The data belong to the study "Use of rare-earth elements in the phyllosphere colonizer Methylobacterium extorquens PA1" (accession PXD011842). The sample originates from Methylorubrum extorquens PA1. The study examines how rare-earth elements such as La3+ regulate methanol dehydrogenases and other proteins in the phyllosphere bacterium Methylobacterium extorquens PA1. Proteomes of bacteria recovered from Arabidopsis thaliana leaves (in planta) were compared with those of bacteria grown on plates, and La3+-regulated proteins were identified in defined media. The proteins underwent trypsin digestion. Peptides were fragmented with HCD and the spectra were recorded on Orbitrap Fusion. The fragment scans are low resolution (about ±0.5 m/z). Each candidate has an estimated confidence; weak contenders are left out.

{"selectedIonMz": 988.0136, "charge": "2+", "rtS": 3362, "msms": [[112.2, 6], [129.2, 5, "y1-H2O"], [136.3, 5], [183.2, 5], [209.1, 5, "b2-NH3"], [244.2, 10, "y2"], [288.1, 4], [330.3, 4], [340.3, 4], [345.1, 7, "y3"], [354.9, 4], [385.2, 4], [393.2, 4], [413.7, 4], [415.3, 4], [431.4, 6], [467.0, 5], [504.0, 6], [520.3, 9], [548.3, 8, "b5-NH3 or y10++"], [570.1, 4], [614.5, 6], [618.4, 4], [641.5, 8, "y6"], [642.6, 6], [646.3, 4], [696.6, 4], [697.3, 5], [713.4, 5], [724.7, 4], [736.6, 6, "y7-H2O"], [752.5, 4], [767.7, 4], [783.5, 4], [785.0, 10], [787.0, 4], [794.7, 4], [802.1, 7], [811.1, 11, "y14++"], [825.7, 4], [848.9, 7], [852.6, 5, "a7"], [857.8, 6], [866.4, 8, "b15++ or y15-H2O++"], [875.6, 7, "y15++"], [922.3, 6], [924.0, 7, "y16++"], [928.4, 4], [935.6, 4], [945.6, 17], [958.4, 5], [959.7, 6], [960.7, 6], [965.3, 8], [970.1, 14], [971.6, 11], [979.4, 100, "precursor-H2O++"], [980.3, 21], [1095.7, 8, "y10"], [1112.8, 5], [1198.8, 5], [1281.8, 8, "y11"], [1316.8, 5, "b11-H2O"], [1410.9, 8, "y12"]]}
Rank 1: QPEPIEWDEPLPAKTPK (0.99)
Mods: none
Precursor mass error: +1.4 ppm
Cleavages seen: 9 of 16
Order not shown by the fragments: P4-I5, D8-L11, P12-K14, P16-K17